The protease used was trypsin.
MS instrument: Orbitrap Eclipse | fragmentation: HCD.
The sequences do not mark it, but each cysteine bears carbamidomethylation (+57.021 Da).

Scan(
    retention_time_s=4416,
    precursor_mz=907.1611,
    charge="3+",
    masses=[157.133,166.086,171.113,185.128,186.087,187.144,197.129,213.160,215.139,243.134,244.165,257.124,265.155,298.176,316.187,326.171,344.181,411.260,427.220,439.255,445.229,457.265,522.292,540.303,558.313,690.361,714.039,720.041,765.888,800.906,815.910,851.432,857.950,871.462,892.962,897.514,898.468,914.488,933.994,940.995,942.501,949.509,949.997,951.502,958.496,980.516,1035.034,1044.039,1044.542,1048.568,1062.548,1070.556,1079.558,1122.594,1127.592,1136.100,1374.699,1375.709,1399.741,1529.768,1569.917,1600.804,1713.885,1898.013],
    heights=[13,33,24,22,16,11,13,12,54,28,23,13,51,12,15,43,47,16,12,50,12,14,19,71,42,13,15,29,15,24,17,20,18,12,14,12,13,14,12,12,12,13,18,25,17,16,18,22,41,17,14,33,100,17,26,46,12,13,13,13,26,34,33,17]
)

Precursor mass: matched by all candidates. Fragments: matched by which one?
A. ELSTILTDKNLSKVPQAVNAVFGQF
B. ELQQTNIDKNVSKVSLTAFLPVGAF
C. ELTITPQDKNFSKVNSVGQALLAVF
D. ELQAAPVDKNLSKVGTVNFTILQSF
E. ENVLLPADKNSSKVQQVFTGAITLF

C fits best. Matches (b and y ions) = 2 for A, 4 for B, 11 for C, 2 for D and 1 for E.

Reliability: 99%
Annotated peaks: int(AL-CO) at 157.13, y1 at 166.09, int(AV) at 171.11, int(AL) at 185.13, int(GQ) at 186.09, a2 at 215.14, b2 at 243.13, int(GQA) at 257.12, y2 at 265.16, a3 at 316.19, b3-H2O at 326.17, b3 at 344.18, b4-H2O at 439.26, b4 at 457.27, b5-H2O at 540.30, b5 at 558.31, b16-H2O++ at 892.96, b17-H2O++ at 942.50, b17++ at 951.50, b19-H2O++ at 1035.03, b19++ at 1044.04, b19++ M+1 at 1044.54, b20-H2O++ at 1070.56, b20++ at 1079.56, b21-NH3++ at 1127.59, b21++ at 1136.10, b12 at 1374.70, b12 M+1 at 1375.71